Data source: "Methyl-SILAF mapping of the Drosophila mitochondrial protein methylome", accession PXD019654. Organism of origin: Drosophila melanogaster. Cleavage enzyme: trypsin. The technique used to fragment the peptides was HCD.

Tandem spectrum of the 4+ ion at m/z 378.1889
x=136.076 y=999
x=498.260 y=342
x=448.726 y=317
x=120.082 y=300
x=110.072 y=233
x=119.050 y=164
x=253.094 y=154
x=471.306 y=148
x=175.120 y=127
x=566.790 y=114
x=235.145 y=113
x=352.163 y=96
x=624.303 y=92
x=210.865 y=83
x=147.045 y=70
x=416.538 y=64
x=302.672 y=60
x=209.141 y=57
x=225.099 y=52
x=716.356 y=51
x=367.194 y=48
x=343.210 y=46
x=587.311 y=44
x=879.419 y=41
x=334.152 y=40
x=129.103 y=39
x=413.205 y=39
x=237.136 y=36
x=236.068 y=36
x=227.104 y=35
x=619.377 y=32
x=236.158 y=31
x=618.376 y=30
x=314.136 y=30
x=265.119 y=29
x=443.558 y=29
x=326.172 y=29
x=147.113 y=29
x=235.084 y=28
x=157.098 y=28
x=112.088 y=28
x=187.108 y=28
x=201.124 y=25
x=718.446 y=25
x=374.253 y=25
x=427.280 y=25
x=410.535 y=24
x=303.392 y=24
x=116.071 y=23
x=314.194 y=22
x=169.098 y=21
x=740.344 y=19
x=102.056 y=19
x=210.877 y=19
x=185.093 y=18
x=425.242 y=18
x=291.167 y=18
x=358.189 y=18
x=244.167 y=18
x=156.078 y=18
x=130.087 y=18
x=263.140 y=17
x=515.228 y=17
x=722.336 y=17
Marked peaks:
immonium E: 102.056
immonium H: 110.072
immonium R-NH3: 112.088
immonium Y: 136.076
y1: 175.120
int(HV-CO): 209.141
int(DH-CO): 225.099
a2: 235.145
int(HV): 237.136
int(DH): 253.094
b2: 263.140
y4++: 302.672
y2-NH3: 314.194
int(VDH): 352.163
y5-H2O++: 358.189
y5++: 367.194
y9+++: 416.538
y3-NH3: 427.280
y6++: 448.726
y7++: 498.260
b4: 515.228
y8++: 566.790
y4-NH3: 587.311
y9++: 624.303
y5-NH3: 716.356
y6-NH3: 879.419
Sequences that fit:
1) YVDHVYEC[+57.0215]LRR - very high, 99%
Modified residues: carbamidomethylation on C8
Chemical formula: C66H100N20O19S
Precursor mass error: +4.7 ppm
Explained intensity: 66%
Backbone bonds with an ion: 7 of 10
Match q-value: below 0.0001
Precursor neutral mass: 1508.726 Da
Residues the ladder does not order: Y1-V2, C8-R10
Further peaks fit a co-eluting peptide: SPEVVFPARK [z=3] - y1 147.113, b2 185.093, b3 314.136, y3 374.253, b4 413.205, y4 471.306, y5 618.376